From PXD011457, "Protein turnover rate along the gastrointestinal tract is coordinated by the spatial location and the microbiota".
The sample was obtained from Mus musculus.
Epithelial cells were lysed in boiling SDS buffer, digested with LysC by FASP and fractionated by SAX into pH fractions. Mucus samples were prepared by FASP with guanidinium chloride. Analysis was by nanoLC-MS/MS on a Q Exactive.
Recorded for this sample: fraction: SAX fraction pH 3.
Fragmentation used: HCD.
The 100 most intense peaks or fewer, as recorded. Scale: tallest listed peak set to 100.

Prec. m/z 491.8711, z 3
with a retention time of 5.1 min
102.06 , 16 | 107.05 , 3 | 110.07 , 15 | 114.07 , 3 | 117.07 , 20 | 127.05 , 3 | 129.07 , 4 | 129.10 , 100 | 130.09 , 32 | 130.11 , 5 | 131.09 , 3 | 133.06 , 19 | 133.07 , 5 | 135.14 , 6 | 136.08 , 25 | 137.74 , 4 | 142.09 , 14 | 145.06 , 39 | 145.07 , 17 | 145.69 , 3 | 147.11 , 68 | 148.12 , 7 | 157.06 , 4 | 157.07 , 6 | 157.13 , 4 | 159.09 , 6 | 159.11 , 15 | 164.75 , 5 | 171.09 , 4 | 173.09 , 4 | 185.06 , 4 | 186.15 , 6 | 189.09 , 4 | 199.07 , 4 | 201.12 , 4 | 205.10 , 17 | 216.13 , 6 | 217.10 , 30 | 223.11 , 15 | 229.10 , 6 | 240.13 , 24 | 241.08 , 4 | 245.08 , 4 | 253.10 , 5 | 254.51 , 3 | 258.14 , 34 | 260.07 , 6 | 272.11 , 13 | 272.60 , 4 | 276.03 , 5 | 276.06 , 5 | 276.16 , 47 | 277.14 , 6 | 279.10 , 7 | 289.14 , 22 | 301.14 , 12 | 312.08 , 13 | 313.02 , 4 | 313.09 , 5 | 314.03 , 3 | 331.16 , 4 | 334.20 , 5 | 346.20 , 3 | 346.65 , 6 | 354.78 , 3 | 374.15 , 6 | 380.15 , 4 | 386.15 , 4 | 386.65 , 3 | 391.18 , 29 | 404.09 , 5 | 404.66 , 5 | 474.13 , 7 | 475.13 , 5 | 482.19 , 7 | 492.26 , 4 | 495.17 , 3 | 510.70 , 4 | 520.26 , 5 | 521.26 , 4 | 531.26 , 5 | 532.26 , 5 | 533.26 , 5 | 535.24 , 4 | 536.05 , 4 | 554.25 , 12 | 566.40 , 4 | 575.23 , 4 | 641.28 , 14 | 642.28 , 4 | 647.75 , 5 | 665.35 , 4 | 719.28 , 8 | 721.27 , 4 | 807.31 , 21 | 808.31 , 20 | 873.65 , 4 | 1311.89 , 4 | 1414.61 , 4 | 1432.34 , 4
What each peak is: 102.06 = imm. E, 117.07 = a2, 127.05 = b2-H2O, 129.10 = y1-H2O, 130.09 = y1-NH3, 130.11 = y1-H2O 13C, 131.09 = y1-NH3 13C, 136.08 = imm. Y, 145.06 = b2, 147.11 = y1, 148.12 = y1 13C, 258.14 = y2-H2O, 276.16 = y2, 331.16 = int(KSD), 391.18 = y3, 495.17 = int(SYDE), 554.25 = y4, 641.28 = y5, 719.28 = b7
Sequences that fit:
1) GSEKSDDNSYDEK (confident)
Modified residues: none; Monoisotopic mass: 1472.5903 Da; Intensity explained: 45%; Taxon: Mus musculus